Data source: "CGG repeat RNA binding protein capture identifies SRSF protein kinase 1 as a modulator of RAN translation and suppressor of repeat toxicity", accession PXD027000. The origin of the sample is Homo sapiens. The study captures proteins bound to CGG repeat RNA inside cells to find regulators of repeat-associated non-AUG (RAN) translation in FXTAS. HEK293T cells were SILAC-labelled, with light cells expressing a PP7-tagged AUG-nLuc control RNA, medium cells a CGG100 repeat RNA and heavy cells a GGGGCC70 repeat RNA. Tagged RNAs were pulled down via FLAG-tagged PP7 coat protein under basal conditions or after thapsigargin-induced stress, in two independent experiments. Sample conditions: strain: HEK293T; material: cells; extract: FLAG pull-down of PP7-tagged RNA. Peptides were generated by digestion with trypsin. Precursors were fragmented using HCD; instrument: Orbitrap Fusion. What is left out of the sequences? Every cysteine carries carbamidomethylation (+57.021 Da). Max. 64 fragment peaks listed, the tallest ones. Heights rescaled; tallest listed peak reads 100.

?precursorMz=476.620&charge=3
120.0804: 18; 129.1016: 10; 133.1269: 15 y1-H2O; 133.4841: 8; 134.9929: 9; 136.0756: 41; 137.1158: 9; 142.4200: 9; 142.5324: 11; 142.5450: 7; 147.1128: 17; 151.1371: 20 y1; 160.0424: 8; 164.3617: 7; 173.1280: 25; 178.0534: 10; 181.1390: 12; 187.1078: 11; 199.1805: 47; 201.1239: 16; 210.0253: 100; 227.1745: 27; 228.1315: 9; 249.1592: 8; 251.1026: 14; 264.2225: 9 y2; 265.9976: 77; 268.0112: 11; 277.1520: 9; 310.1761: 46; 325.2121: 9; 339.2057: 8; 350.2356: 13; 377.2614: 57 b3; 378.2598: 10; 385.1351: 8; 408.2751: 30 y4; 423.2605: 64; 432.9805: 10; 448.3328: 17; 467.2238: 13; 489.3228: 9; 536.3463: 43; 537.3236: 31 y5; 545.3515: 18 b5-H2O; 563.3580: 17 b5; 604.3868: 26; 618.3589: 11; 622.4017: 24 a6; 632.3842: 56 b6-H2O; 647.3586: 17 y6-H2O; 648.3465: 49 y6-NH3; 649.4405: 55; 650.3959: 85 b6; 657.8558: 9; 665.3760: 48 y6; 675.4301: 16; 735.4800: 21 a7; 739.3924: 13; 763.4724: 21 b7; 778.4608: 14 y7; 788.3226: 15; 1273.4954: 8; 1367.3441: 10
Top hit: R(+6.02)LTVSSLQESGLK(+4.03), probability 99%
PTMs: a heavy SILAC label on R1 and a SILAC label on K13
Calculated monoisotopic mass: 1426.8389 Da
From protein: Filamin-A (FLNA, P21333)
Residues: 2334-2346